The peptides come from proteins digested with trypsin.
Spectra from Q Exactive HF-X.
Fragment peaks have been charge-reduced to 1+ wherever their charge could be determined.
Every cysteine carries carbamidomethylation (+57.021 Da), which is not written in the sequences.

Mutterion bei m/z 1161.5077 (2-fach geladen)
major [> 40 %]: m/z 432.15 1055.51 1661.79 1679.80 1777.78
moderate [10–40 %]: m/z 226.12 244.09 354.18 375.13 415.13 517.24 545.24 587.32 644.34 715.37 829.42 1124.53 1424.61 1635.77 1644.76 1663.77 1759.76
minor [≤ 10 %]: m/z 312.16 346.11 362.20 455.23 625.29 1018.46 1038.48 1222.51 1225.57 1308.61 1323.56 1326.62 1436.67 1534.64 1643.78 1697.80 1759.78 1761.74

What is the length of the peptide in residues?
Its length is 21 residues.

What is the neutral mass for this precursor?
With 1.00728 as the proton mass, (m/z − 1.00728) × 2 = 2321.001 Da.

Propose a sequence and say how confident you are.
NEMGIPQQTTS[Phospho]PENAGPQNTK 99%

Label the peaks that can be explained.
362.20 y3+ | 587.32 y5+ | 644.34 y6+ | 715.37 y7+ | 829.42 y8+ | 1055.51 y10+ | 1222.51 y11+ | 1323.56 y12+ | 1424.61 y13+ | 1777.78 y16+ | 244.09 b2+ | 375.13 b3+ | 432.15 b4+ | 545.24 b5+ | 1038.48 y10-NH3+ | 1124.53 y11-H3PO4+ | 1225.57 y12-H3PO4+ | 1326.62 y13-H3PO4+ | 1534.64 y14-H2O+ | 1679.80 y16-H3PO4+ | 1759.76 y16-H2O+ | 415.13 b4-NH3+ | 517.24 a5+ | 226.12 internal PQ | 354.18 internal PQQ | 455.23 internal PQQT

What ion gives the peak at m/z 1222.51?
That peak, m/z 1222.51, is y11+: the last 11 residues (SPENAGPQNTK), charge 1+.

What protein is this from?
Disks large-associated protein 5 (DLGAP5, Q15398), residues 652 to 672.

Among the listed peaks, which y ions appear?
y3, y5, y6, y7, y8, y10, y11, y12, y13 and y16.